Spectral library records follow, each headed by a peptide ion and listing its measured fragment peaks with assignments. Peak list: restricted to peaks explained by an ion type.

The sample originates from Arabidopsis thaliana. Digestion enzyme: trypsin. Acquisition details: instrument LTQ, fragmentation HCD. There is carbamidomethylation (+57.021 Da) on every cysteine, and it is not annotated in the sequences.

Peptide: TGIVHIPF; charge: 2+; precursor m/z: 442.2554
110.071;27 imm(H)
120.081;38 imm(F)
131.081;18 a2
159.076;24 b2
166.086;16 y1
263.138;100 y2
272.160;11 b3
350.218;67 internal IVH
376.222;6 y3
407.239;18 internal GIVH
463.298;11 internal IVHI
480.294;12 a5
490.280;7 b5-H2O
508.286;31 b5
593.374;5 a6
612.350;5 y5
621.373;13 b6
ID confidence: 0.95

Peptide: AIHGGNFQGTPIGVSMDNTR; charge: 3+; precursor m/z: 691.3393
101.071;24 imm(Q)
110.071;27 imm(H)
120.081;89 imm(F)
175.119;22 y1
268.165;47 internal PIG
312.190;15 internal TPI
322.187;16 b3
357.214;18 internal IGVS
390.210;22 y3
413.208;21 b8++
505.237;15 y4
545.271;43 y10++
550.271;15 b6
636.279;20 y5
697.342;20 b7
723.309;64 y6
822.379;15 y7
825.400;16 b8
879.397;100 y8
882.416;18 b9
965.459;28 b10-H2O
983.467;27 b10
992.487;22 y9
1089.533;67 y10
ID confidence: 0.95

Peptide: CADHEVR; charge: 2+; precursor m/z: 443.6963
102.055;16 imm(E)
110.071;30 imm(H)
133.043;30 a1
158.092;12 y1-NH3
175.119;100 y1
204.080;52 a2
232.075;16 b2
270.647;25 y4++
274.187;43 y2
328.162;14 y5++
363.679;14 y6++
403.231;22 y3
434.684;18 p-H2O++
435.183;48 p-NH3++
540.288;42 y4
655.314;40 y5
726.353;14 y6
ID confidence: 0.99